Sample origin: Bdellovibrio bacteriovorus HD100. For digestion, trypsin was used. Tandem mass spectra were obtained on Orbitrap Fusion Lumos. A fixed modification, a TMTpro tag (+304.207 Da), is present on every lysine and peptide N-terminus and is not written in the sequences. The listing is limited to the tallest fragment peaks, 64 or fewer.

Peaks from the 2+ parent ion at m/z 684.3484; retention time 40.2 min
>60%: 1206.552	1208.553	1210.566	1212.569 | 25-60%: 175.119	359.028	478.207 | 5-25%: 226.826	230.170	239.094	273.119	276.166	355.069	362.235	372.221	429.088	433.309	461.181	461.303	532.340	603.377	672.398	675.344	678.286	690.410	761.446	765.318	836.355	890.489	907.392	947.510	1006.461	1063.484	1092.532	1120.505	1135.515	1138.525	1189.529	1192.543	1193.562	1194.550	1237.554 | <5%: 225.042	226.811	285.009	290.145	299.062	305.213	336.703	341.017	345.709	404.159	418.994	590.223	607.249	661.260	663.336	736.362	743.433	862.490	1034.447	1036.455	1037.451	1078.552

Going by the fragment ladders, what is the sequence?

Taking the precursor at m/z 684.3484 with its charge of 2+, we get a neutral mass of 1366.682 Da.

Reading from the C-terminal end, the y series starts at water plus a proton (19.018):
y1 175.119: +156.101 = R
y2 290.145: +115.026 = D
y4 478.207: +188.062 = a gap consistent with G + M, or S + T
y5 607.249: +129.042 = E
y6 678.286: +71.037 = A
y7 765.318: +87.032 = S
y8 836.355: +71.037 = A
y9 907.392: +71.037 = A
y10 1006.461: +99.069 = V
Intact peptide (MH+) less the final y ion: 361.23 = G with the terminal +304.21

For the b series, read from the N-terminus and start from a proton (1.007):
b1 362.235: +361.228 = G with the terminal +304.21
b2 461.303: +99.068 = V
b3 532.340: +71.037 = A
b4 603.377: +71.037 = A
b5 690.410: +87.033 = S
b6 761.446: +71.036 = A
b7 890.489: +129.043 = E
b8 947.510: +57.021 = G
b9 1078.552: +131.042 = M
(MH+ - H2O) less the final b ion: 271.13 = a gap consistent with D + R

The peptide matched here is GVAASAEGMDR; its mass is calculated as 1366.684 Da.

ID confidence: 0.99
Ions assigned:
- 175.119: y1
- 273.119: y2-NH3
- 290.145: y2
- 305.213: whole tag
- 362.235: b1
- 404.159: y3-NH3
- 433.309: a2
- 461.181: y4-NH3
- 461.303: b2
- 478.207: y4
- 532.340: b3
- 590.223: y5-NH3
- 603.377: b4
- 607.249: y5
- 661.260: y6-NH3
- 672.398: b5-H2O
- 675.344: prec-H2O 2+
- 678.286: y6
- 690.410: b5
- 743.433: b6-H2O
- 761.446: b6
- 765.318: y7
- 836.355: y8
- 862.490: a7
- 890.489: b7
- 907.392: y9
- 947.510: b8
- 1006.461: y10
- 1078.552: b9